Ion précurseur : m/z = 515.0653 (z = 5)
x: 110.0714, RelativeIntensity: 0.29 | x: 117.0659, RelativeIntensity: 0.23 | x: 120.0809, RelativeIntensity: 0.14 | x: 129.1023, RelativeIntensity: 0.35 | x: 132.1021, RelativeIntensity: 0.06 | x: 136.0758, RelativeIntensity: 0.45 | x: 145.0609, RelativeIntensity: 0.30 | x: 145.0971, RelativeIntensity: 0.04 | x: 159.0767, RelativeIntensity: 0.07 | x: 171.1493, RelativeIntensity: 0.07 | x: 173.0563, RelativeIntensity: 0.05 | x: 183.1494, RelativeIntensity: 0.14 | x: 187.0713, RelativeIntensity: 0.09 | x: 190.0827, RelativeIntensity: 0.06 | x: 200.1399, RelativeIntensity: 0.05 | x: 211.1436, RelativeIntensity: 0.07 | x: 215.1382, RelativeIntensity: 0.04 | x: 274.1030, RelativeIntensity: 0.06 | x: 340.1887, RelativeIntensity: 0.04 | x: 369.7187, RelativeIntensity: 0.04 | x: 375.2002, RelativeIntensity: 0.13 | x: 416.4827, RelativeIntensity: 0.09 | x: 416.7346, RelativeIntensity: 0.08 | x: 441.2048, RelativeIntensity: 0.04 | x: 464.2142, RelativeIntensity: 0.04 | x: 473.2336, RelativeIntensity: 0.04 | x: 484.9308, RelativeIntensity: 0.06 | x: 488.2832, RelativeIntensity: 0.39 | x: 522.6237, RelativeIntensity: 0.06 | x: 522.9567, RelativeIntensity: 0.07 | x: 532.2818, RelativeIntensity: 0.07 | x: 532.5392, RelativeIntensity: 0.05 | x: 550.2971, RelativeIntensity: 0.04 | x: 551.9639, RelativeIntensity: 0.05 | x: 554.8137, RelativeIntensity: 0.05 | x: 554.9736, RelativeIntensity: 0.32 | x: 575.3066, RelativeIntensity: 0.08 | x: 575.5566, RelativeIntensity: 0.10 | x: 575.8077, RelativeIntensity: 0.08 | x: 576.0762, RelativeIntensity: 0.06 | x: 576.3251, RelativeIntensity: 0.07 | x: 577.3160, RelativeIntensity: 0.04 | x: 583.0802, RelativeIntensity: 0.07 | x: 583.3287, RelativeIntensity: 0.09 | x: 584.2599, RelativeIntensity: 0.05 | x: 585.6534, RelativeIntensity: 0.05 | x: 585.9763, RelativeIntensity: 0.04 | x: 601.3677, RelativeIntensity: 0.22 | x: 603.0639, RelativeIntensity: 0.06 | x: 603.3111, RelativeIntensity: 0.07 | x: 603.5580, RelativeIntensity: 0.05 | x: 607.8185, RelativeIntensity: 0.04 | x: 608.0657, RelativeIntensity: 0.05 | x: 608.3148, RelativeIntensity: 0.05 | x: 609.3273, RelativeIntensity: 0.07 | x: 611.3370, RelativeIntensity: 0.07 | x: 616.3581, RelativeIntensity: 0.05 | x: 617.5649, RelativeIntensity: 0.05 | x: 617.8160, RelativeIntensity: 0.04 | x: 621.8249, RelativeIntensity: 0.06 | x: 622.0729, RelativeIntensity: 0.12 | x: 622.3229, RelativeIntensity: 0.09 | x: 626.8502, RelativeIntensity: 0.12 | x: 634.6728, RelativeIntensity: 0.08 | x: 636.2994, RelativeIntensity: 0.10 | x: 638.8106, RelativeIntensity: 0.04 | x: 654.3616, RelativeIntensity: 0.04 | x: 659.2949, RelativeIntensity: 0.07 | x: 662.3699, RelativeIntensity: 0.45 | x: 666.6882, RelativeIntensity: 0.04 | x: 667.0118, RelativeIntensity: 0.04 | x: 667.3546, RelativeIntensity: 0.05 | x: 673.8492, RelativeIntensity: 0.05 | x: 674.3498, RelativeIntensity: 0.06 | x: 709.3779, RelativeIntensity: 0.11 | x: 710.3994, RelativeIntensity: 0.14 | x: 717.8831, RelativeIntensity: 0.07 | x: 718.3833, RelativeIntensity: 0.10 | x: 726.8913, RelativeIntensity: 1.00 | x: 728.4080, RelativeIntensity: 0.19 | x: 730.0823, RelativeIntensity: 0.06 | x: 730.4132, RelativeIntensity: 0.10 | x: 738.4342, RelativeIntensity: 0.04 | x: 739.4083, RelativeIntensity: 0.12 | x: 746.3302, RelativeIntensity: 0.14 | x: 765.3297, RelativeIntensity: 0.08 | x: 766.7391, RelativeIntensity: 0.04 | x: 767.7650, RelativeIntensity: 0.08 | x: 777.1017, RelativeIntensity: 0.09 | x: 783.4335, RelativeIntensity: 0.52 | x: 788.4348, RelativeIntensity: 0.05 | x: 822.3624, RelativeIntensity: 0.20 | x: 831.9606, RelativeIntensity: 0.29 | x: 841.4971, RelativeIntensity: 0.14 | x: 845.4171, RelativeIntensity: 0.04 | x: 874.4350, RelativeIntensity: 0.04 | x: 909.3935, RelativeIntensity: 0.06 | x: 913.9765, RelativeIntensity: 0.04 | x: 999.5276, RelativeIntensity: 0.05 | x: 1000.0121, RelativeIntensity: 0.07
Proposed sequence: SGETAKGDYPLEAVRMQHLIARE
Confidence in the match: firm, 99%
Other contenders: n/a
Modifications: none; Molecular formula: C110H179N33O36S; Mass error: -0.4 ppm; Intensity explained: 57%; Bond coverage: 15 of 22; Protein match: Pyruvate kinase PKM (PKM, P14618); Location: 362-384; Species: Homo sapiens; Observed mass: 2570.290 Da; Order not shown by the fragments: S1-G2, T4-A5, G7-D8, R15-Q17, A21-E23
Identified fragments:
* 110.07 = imm(H)
* 117.07 = a2
* 136.08 = imm(Y)
* 145.06 = b2
* 159.08 = internal-GE-CO
* 173.06 = internal-GD
* 183.15 = internal-PL-CO
* 187.07 = internal-GE
* 200.14 = internal-AK
* 211.14 = internal-PL
* 274.10 = b3
* 340.19 = internal-PLE
* 369.72 = y6(2+)
* 375.20 = y3
* 464.21 = internal-KGDY
* 484.93 = y12(3+)
* 488.28 = y4
* 522.62 = y13(3+)
* 522.96 = y13(3+) iso1
* 554.97 = y14(3+)
* 577.32 = y9(2+)
* 601.37 = y5
* 609.33 = y15(3+)
* 626.85 = y10(2+)
* 662.37 = y11(2+)
* 666.69 = y17(3+)
* 709.38 = y18(3+)
* 717.88 = y12-H2O(2+)
* 718.38 = y12-NH3(2+)
* 726.89 = y12(2+)
* 738.43 = y6
* 746.33 = b8
* 766.74 = y20(3+)
* 783.43 = y13(2+)
* 831.96 = y14(2+)
* 909.39 = b9
* 999.53 = y17(2+)

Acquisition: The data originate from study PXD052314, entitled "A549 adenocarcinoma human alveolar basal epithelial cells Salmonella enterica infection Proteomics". Species listed for the study: Escherichia coli and Homo sapiens. The sample: strain: A549; material: cells. Prep note: protease digestion skipped. Spectra were acquired by HCD fragmentation; the instrument was Orbitrap Exploris 480.